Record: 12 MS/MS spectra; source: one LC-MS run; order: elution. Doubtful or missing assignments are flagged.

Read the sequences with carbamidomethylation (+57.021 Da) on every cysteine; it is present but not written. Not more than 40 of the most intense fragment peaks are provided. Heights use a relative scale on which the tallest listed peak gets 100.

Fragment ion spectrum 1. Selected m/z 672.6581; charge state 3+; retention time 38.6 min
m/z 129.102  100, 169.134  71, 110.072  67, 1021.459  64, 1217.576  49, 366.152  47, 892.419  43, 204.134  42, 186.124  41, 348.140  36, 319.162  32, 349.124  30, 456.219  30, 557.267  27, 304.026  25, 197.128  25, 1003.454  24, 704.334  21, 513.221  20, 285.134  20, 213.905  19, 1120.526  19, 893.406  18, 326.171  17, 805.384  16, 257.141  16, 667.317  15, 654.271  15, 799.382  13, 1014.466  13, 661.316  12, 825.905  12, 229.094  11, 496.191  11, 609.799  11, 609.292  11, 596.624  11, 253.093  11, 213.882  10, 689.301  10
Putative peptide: no reliable match

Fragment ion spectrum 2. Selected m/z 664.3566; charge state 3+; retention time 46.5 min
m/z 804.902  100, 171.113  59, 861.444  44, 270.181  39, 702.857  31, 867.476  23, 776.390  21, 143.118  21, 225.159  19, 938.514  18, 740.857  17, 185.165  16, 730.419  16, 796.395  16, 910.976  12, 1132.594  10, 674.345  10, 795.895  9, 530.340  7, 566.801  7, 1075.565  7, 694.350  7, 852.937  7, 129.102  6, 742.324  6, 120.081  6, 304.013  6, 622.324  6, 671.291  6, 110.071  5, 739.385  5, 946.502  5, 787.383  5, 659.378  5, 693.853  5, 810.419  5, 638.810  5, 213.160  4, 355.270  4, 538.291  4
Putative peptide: no confident match

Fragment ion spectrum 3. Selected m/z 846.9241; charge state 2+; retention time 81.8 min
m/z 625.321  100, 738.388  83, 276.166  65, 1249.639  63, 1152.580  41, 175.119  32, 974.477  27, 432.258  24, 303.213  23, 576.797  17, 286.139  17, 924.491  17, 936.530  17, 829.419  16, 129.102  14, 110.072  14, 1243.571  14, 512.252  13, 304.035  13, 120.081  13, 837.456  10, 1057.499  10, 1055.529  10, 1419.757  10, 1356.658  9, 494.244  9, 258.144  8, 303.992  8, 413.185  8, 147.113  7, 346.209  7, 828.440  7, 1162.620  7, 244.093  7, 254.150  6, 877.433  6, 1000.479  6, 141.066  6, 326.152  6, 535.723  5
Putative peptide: ASIGDPPMSVPHLDTR
Chance of being right: 0.99
Other contenders: none
Residues the ladder does not order: A1-D5, P11-D14
Interpreted peaks:
| m/z | ion |
|---|---|
| 110.072 | immonium H |
| 141.066 | b2-H2O+ |
| 175.119 | y1+ |
| 254.150 | b3-H2O+ |
| 258.144 | int(SIG) |
| 276.166 | y2+ |
| 286.139 | int(IGD) |
| 326.152 | int(PPM) |
| 413.185 | int(PPMS) |
| 512.252 | int(PPMSV) |
| 576.797 | y10++ |
| 625.321 | y11++ |
| 738.388 | y6+ |
| 837.456 | y7+ |
| 924.491 | y8+ |
| 1055.529 | y9+ |
| 1152.580 | y10+ |
| 1249.639 | y11+ |

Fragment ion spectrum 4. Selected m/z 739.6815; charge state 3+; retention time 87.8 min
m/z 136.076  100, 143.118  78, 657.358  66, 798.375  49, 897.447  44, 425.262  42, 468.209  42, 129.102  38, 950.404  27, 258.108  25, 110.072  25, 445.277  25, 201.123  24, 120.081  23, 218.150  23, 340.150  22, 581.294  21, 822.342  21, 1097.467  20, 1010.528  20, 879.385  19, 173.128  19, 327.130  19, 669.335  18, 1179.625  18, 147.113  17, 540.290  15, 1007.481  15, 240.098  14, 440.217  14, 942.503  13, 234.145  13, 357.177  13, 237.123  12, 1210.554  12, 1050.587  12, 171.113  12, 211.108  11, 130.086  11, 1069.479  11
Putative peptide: MREEFEQFIKDYETHSK
Chance of being right: 0.90
Other contenders: none
Residues the ladder does not order: M1-E6, D11-H15
Interpreted peaks:
| m/z | ion |
|---|---|
| 110.072 | immonium H |
| 120.081 | immonium F |
| 129.102 | y1-H2O+ |
| 130.086 | y1-NH3+ |
| 136.076 | immonium Y |
| 147.113 | y1+ |
| 234.145 | y2+ |
| 822.342 | b6+ |
| 879.385 | y7+ |
| 950.404 | b7+ |
| 1007.481 | y8+ |
| 1069.479 | a8+ |
| 1097.467 | b8+ |
| 1210.554 | b9+ |

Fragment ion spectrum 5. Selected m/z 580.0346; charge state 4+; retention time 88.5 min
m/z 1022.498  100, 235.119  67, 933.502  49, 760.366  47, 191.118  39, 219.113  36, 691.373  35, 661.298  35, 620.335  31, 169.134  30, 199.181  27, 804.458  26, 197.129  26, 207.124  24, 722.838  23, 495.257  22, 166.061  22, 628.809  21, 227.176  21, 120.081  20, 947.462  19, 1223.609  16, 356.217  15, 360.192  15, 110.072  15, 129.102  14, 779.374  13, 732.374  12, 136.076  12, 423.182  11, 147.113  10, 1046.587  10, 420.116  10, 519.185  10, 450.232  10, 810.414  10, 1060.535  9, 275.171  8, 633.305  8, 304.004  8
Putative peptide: KLCDSGVIGMPHPDAMIGYGAK
Chance of being right: 0.90
Other contenders: none
Residues the ladder does not order: K1-G6, G9-M10, P11-H12, P13-D14, A15-I17, G18-Y19, G20-A21
Interpreted peaks:
| m/z | ion |
|---|---|
| 110.072 | immonium H |
| 129.102 | y1-H2O+ |
| 136.076 | immonium Y |
| 147.113 | y1+ |
| 275.171 | y3+ |
| 420.116 | int(CDSG) |
| 423.182 | int(GMPH) |
| 495.257 | y5+ |
| 628.809 | y12++ |
| 633.305 | a6+ |
| 661.298 | b6+ |
| 722.838 | y14++ |
| 732.374 | a7+ |
| 760.366 | b7+ |
| 779.374 | y15++ |
| 810.414 | y8+ |
| 1022.498 | y10+ |

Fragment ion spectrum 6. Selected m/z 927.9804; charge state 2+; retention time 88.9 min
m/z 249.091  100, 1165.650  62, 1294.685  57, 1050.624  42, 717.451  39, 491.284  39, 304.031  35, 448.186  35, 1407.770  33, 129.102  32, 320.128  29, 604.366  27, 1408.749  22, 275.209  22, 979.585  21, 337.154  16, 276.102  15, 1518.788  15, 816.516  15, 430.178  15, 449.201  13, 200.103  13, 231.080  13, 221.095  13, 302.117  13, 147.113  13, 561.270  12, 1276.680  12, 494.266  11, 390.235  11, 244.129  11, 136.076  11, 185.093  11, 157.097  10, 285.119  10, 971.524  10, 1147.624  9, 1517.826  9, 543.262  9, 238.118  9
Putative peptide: no peptide assigned

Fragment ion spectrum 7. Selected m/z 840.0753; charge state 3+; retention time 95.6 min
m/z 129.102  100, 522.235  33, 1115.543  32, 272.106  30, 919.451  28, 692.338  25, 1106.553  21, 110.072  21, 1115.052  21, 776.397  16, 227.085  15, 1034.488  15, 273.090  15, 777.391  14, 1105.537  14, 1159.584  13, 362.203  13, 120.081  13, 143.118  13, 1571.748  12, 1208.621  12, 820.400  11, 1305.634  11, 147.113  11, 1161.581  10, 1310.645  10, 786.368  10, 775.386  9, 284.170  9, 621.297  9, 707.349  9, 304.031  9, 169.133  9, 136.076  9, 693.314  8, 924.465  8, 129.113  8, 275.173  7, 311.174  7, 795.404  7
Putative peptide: not identified

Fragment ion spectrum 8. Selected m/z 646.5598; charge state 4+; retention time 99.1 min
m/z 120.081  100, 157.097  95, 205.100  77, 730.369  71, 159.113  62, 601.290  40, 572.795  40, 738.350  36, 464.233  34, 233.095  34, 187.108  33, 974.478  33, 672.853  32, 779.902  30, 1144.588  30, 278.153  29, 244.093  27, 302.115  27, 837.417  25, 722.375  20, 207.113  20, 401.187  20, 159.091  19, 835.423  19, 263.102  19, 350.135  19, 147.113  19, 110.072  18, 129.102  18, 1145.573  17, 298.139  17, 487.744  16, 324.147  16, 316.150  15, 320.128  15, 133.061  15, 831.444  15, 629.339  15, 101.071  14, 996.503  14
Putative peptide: TMSVESFDQVDSIGLHVHHWMK
Chance of being right: 0.99
Other contenders: none
Residues the ladder does not order: T1-M2, V4-Q9, G14-L15
Interpreted peaks:
| m/z | ion |
|---|---|
| 101.071 | immonium Q |
| 110.072 | immonium H |
| 120.081 | immonium F |
| 129.102 | y1-H2O+ |
| 147.113 | y1+ |
| 159.091 | immonium W |
| 159.113 | int(SV-CO) |
| 187.108 | int(SV) |
| 205.100 | a2+ |
| 233.095 | b2+ |
| 244.093 | int(DQ) |
| 263.102 | int(FD) |
| 278.153 | y2+ |
| 298.139 | int(SVE-H2O) |
| 302.115 | b3-H2O+ |
| 316.150 | int(SVE) |
| 320.128 | b3+ |
| 324.147 | int(HW) |
| 350.135 | int(SFD) |
| 401.187 | b4-H2O+ |
| 464.233 | y3+ |
| 487.744 | y7++ |
| 572.795 | y9++ |
| 601.290 | y4+ |
| 629.339 | y10++ |
| 672.853 | y11++ |
| 730.369 | y12++ |
| 738.350 | y5+ |
| 779.902 | y13++ |
| 835.423 | y14-NH3++ |
| 837.417 | y6+ |
| 974.478 | y7+ |
| 1144.588 | y9+ |

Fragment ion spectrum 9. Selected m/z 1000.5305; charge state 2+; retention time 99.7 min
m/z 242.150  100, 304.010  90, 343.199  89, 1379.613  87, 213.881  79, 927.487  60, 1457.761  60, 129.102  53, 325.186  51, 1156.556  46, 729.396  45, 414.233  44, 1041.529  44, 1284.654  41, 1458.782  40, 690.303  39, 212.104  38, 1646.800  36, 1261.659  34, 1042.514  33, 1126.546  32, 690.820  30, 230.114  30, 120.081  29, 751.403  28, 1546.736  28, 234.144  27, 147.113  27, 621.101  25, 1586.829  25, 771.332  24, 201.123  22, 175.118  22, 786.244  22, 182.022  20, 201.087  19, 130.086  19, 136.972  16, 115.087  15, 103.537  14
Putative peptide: IQIVDFKDNPIENAEVR
Chance of being right: 0.90
Other contenders: none
Residues the ladder does not order: I1-Q2, I3-V4, D5-F6, P10-V16
Interpreted peaks:
| m/z | ion |
|---|---|
| 120.081 | immonium F |
| 175.118 | y1+ |
| 242.150 | b2+ |
| 325.186 | int(NPI) |
| 927.487 | y8+ |
| 1041.529 | y9+ |
| 1156.556 | y10+ |
| 1284.654 | y11+ |
| 1546.736 | y13+ |

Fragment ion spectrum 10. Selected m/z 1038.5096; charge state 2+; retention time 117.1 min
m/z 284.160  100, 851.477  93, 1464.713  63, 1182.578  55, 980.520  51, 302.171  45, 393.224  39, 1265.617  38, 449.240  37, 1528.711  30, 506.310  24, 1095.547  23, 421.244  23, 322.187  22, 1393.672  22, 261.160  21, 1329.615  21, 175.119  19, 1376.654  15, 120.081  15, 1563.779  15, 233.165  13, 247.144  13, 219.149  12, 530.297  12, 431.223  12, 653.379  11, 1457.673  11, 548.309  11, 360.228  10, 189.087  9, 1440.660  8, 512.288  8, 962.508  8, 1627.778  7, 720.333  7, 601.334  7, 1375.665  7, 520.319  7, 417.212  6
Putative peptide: STLFVAQM[Oxidation]SDEPTFLAFR
Chance of being right: 0.99
Other contenders: none
Residues the ladder does not order: S1-T2, P12-T13
Interpreted peaks:
| m/z | ion |
|---|---|
| 120.081 | immonium F |
| 175.119 | y1+ |
| 189.087 | b2+ |
| 219.149 | int(FV-CO) |
| 233.165 | int(LF-CO) |
| 247.144 | int(FV) |
| 261.160 | int(LF) |
| 284.160 | b3-H2O+ |
| 302.171 | b3+ |
| 322.187 | y2+ |
| 360.228 | int(LFV) |
| 393.224 | y3+ |
| 421.244 | a4+ |
| 449.240 | b4+ |
| 506.310 | y4+ |
| 530.297 | b5-H2O+ |
| 548.309 | b5+ |
| 601.334 | b6-H2O+ |
| 653.379 | y5+ |
| 720.333 | y12-H2O++ |
| 851.477 | y7+ |
| 962.508 | y8-H2O+ |
| 980.520 | y8+ |
| 1095.547 | y9+ |
| 1182.578 | y10+ |
| 1265.617 | y11-CH4SO+ |
| 1329.615 | y11+ |
| 1393.672 | y12-CH4SO+ |
| 1457.673 | y12+ |
| 1464.713 | y13-CH4SO+ |
| 1528.711 | y13+ |
| 1563.779 | y14-CH4SO+ |
| 1627.778 | y14+ |

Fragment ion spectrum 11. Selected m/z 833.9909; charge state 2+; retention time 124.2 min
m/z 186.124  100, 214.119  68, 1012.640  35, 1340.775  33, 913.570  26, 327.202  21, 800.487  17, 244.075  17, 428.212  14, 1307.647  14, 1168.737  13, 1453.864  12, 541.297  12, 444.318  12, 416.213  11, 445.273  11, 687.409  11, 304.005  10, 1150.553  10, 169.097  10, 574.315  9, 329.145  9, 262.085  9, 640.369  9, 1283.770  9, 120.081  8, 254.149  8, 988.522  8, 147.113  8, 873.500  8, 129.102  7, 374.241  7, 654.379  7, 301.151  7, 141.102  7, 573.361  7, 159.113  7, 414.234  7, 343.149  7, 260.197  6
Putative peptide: GVLGEVPMNRAVLALK
Chance of being right: 0.40
Other contenders: none
Interpreted peaks:
| m/z | ion |
|---|---|
| 129.102 | a2+ |
| 147.113 | y1+ |
| 260.197 | y2+ |
| 327.202 | b4+ |
| 444.318 | y4+ |
| 1340.775 | y12+ |

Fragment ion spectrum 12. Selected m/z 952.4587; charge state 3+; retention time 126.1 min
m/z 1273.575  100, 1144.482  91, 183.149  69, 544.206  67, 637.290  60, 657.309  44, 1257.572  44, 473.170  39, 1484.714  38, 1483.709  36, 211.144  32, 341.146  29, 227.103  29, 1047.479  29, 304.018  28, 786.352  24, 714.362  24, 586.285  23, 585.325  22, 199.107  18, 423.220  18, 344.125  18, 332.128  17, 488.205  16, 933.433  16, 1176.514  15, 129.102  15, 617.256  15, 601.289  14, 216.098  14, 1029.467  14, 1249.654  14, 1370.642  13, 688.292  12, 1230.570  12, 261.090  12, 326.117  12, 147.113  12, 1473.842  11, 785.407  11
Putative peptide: no reliable match

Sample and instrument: Biological source: Helicobacter cinaedi CCUG 18818 = ATCC BAA-847. Conditions of this sample: strain: ATCC BAA-847. Protein digestion was performed with trypsin. The mass spectrometer was Q Exactive HF.